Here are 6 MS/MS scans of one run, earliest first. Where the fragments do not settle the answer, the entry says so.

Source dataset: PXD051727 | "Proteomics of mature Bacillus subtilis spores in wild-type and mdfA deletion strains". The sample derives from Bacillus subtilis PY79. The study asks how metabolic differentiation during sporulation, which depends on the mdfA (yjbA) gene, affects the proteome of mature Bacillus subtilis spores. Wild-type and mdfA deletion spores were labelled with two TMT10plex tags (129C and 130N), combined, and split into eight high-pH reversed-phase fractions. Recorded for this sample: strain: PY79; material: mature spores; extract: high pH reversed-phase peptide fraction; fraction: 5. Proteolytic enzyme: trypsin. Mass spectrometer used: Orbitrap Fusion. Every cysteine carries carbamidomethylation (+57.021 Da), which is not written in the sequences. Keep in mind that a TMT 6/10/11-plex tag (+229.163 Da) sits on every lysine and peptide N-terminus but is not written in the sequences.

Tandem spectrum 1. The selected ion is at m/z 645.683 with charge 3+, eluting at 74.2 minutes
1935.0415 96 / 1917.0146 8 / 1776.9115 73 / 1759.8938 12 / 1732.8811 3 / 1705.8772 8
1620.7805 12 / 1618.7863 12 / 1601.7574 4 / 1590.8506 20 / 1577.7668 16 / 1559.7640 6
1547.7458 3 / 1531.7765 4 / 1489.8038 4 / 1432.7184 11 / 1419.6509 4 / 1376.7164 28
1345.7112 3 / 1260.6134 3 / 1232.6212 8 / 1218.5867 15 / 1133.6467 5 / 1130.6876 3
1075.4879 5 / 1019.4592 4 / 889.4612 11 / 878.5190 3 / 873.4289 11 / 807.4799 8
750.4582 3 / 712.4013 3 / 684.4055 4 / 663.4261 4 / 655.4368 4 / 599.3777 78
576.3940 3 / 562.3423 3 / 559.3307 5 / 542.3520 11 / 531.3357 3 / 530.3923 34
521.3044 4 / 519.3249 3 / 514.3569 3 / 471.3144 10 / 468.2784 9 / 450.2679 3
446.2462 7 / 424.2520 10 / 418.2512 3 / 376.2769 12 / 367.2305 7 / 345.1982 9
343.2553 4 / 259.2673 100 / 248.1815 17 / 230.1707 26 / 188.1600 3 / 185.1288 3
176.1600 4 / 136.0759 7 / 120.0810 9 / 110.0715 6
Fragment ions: no assignments
Hits: no peptide assigned

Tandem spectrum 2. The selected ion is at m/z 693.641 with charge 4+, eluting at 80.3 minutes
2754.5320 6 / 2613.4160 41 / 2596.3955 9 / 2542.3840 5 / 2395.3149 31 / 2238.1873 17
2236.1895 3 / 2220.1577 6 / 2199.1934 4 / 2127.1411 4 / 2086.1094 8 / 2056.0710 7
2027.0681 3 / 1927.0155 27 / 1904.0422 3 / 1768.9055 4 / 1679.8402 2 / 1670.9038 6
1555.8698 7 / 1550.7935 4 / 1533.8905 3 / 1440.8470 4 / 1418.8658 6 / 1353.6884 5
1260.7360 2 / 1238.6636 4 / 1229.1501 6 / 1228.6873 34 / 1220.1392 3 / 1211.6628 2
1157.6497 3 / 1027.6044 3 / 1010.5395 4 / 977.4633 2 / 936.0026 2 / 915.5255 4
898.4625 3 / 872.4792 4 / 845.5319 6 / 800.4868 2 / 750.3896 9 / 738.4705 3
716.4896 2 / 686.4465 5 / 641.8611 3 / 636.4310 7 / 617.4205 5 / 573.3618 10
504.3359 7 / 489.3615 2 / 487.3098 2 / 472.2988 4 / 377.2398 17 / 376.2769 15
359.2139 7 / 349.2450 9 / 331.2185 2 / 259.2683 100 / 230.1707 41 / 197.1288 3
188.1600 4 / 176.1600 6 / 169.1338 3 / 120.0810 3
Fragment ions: y1 +K (376.28) | y2 +Q (504.34) | y3 +I (617.42) | y4 +V (716.49) | y5 +E (845.53) | y8 +KTD (1418.87) | y9 +D (1533.89) | y10 +D[Cation:Na] (1670.90) | y14 (2086.11) | y15 +L (2199.19) | y17 +PV (2395.31) | b1 +F (377.24) | b3 +PV (573.36) | b4 +L (686.45) | b5 +N (800.49) | b9 (1238.66) | b10 +D (1353.69) | b13 +KTD (1927.02) | b14 +E (2056.07) | y2-NH3 (487.31) | a1 (349.25) | Imm-F (120.08) | tag ion (230.17)
Hits:
  FPVLNTSIDDKTDEVIQK with a sodium ion in place of a proton (+21.982 Da) (unlocalised): probable, 90%

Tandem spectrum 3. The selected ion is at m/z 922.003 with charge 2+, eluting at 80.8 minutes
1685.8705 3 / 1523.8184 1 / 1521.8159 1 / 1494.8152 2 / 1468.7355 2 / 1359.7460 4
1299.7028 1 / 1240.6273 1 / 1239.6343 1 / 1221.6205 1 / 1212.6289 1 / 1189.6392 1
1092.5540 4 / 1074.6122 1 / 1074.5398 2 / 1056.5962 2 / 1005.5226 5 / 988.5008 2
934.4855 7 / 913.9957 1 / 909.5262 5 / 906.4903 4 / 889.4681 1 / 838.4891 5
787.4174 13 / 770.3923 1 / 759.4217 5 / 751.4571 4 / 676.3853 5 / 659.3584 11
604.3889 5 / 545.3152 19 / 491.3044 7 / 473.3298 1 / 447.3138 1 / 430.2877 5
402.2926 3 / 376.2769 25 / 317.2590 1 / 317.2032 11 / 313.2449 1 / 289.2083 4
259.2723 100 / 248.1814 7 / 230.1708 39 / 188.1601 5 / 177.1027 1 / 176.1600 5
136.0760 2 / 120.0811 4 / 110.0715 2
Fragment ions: y1 +K (376.28) | y2 +D (491.30) | y3 +I (604.39) | y4 +F (751.46) | y5 +S (838.49) | y6 +A (909.53) | y7 +F (1056.60) | b1 +S (317.20) | b2 +L (430.29) | b3 +N[Deamidated] (545.32) | b4 +N (659.36) | b5 +Q (787.42) | b6 +F (934.49) | b7 +A (1005.52) | b8 +S (1092.55) | b9 +F (1239.63) | b5-NH3 (770.39) | b7-NH3 (988.50) | b8-H2O (1074.54) | b9-H2O (1221.62) | a1 (289.21) | a2 (402.29) | a5 (759.42) | a6 (906.49) | Imm-F (120.08) | tag ion (230.17) | b9 M+1 (1240.63)
Hits:
  SLN[Deamidated]NQFASFIDK: secure, 98%
Formula: C78[13C]8H133N17[15N]2O25 | Theoretical neutral mass: 1841.9929 Da

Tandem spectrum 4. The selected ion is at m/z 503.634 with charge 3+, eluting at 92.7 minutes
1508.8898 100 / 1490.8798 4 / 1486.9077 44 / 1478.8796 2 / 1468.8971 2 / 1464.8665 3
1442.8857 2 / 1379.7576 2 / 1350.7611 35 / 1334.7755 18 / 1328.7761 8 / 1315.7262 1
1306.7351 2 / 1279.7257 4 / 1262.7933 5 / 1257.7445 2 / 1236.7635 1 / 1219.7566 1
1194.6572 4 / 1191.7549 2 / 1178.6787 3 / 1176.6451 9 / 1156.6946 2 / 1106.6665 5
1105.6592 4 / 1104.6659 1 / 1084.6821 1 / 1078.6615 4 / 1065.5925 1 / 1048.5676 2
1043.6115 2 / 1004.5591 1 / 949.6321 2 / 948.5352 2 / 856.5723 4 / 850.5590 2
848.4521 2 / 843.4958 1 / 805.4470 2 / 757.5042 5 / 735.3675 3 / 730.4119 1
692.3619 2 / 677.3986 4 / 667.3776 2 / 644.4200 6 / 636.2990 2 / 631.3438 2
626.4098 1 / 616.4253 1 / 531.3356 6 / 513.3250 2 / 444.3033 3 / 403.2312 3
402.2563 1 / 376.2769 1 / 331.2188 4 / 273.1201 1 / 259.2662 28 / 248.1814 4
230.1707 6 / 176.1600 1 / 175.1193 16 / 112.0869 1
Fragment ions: y1 +R (175.12) | y3 +LD (403.23) | y9 (1065.59) | y10 +L (1178.68) | b1 +T (331.22) | b2 +L (444.30) | b3 +S (531.34) | b4 +L (644.42) | b5 +L (757.50) | b6 +V (856.57) | b8 +VE[Cation:Na] (1106.67) | b9 +L (1219.76) | b10 +D (1334.78) | y2-NH3 (273.12) | y5-NH3 (636.30) | y6-NH3 (735.37) | y7-NH3 (848.45) | y9-NH3 (1048.57) | b3-H2O (513.33) | b4-H2O (626.41) | a4 (616.43) | a9 (1191.75) | precursor (1508.89) | Imm-R-NH3 (112.09) | tag ion (230.17)
Hits:
  TLSLLVVELDR and a sodium ion in place of a proton (+21.982 Da), position not fixed by the fragments: probable, 90%

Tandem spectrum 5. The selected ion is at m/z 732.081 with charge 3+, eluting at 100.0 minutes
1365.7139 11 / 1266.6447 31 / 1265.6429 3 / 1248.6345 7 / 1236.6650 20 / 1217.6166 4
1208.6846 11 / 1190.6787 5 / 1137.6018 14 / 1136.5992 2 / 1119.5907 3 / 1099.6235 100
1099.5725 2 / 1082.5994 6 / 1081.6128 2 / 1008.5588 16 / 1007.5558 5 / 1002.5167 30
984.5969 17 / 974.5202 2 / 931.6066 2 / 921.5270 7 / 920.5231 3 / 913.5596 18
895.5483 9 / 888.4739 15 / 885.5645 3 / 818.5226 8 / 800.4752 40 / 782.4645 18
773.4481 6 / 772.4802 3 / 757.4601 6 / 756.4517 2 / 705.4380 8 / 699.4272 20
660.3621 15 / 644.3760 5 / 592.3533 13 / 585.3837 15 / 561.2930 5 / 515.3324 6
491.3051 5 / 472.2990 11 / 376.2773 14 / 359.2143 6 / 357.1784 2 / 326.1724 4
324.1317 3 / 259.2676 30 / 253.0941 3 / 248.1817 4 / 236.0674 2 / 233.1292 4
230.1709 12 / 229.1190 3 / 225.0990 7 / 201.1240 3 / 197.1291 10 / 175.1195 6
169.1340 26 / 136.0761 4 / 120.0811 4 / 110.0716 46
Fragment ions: y1 +K (376.28) | y2 +D (491.31) | y3 +T (592.35) | y4 +I (705.44) | y5 +L (818.52) | y6 +I (931.61) | b3 +MEA (561.29) | b4 +V (660.36) | b5 +L (773.45) | b6 +D (888.47) | b7 +N (1002.52) | b8 +P (1099.57) | y9-H2O²⁺ (644.38) | a7 (974.52) | Imm-Y (136.08) | tag ion (230.17)
Hits:
  MEAVLDNPYILITDK picked at isotope +1: secure, 99%
Formula: C94[13C]8H167N19[15N]2O29S | Theoretical neutral mass: 2192.2168 Da

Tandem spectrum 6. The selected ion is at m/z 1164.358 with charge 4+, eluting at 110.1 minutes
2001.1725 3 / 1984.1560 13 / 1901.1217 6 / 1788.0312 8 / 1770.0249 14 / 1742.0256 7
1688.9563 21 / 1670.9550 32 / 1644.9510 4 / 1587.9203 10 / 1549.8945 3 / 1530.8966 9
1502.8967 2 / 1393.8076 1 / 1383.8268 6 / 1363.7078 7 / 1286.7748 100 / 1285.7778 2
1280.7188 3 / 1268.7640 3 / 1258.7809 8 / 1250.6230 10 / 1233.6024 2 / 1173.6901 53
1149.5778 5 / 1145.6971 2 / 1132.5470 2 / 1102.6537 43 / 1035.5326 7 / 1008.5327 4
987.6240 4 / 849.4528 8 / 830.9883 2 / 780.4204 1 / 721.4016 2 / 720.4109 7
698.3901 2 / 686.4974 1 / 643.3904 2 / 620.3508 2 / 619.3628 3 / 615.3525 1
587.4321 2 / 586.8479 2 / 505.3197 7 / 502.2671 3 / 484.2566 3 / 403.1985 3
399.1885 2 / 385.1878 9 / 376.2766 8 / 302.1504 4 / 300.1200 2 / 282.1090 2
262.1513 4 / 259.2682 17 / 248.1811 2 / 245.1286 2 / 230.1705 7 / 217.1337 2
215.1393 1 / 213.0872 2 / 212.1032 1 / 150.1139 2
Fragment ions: y1 +K (376.28) | y2 +E (505.32) | y3 +N (619.36) | y4 +T (720.41) | y5 +E (849.45) | y6 +W (1035.53) | y7 +N (1149.58) | y8 +T (1250.62) | y9 +I (1363.71) | b1 +K (587.43) | b2 +V (686.50) | b5 +TAE (987.62) | b6 +D (1102.65) | b7 +A (1173.69) | b8 +L (1286.77) | b9 +P (1383.83) | b10 +F (1530.90) | b11 +G (1587.92) | b12 +T (1688.96) | b13 +V (1788.03) | b14 +L (1901.12) | y7-NH3 (1132.55) | y8-NH3 (1233.60) | b8-H2O (1268.76) | b12-H2O (1670.96) | b13-H2O (1770.02) | b15-H2O (1984.16) | a7 (1145.70) | a8 (1258.78) | a10 (1502.90) | N[Deamidated]P internal (213.09) | LT internal (215.14) | PF-CO internal (217.13) | PF internal (245.13) | PDS-H2O internal (282.11) | PDS internal (300.12) | PFG internal (302.15) | PDSV internal (399.19) | PFGT internal (403.20) | PFGTV internal (502.27) | PFGTVL internal (615.35) | tag ion (230.17)
Hits:
  KVTAEDALPFGTVLTLAATGSEM[Oxidation]N[Deamidated]PDSVITNWETNEK: uncertain, 45%
  KVTAEDALPFGTVLTLAATGSEM[Oxidation]NPDSVITNWETNEK picked at isotope +1: uncertain, 45%